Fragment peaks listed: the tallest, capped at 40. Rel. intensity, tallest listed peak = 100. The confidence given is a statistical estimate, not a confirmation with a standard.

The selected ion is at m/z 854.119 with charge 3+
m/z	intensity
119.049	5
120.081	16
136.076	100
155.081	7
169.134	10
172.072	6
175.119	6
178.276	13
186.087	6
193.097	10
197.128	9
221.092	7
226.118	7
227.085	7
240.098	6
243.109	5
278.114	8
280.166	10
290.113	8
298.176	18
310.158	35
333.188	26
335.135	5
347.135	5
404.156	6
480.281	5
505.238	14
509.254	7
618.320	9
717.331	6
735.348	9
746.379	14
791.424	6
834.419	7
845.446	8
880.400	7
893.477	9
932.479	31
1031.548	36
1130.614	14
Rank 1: LSPVTPTPEGPK(bio)VVSVQLGDGTR (prob. 0.90)
Chemical formula: C112H186N30O36S; Intensity explained: 42%; Backbone bonds with an ion: 11 of 22
What each peak is:
- y1, 175.119
- y3, 333.188
- y5, 505.238
- y6, 618.320
- y7, 746.379
- y8, 845.446
- y9, 932.479
- y10, 1031.548
- y11, 1130.614
- y13 2+, 791.424
- b3, 298.176
- b3-H2O, 280.166
- b5-H2O, 480.281
- internal-GPK(bio), 509.254
- internal-PEGPK(bio), 735.348
- internal-PEGPK(bio)V, 834.419

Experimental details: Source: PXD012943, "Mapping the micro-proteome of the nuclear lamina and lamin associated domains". The sample derives from Mus musculus. Proteolysis: trypsin. How were the spectra acquired? On LTQ Orbitrap, using HCD.